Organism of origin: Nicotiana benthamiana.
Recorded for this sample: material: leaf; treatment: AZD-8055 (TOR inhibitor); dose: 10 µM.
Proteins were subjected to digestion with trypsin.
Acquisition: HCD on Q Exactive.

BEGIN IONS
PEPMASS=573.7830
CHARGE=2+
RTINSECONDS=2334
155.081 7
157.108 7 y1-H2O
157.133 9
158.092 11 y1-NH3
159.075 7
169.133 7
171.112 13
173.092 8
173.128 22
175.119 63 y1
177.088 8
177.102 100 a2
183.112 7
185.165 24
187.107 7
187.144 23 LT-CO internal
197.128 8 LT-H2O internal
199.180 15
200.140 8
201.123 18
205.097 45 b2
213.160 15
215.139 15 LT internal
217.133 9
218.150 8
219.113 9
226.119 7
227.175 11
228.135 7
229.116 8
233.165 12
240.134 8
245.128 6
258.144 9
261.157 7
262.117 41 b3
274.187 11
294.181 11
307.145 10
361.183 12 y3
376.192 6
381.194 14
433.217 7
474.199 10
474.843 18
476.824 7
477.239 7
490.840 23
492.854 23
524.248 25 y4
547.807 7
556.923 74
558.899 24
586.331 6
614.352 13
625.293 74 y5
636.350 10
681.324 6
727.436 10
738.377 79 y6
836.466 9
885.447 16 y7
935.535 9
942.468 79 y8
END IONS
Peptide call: GFGFLTYADR [0.99]
Molecular formula: C54H75N13O15 | Calculated monoisotopic mass: 1145.5506 Da | Precursor mass error: +0.8 ppm | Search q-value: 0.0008 | Neutral mass: 1145.551 Da | Residues whose order the peaks leave open: G1-F2, A8-D9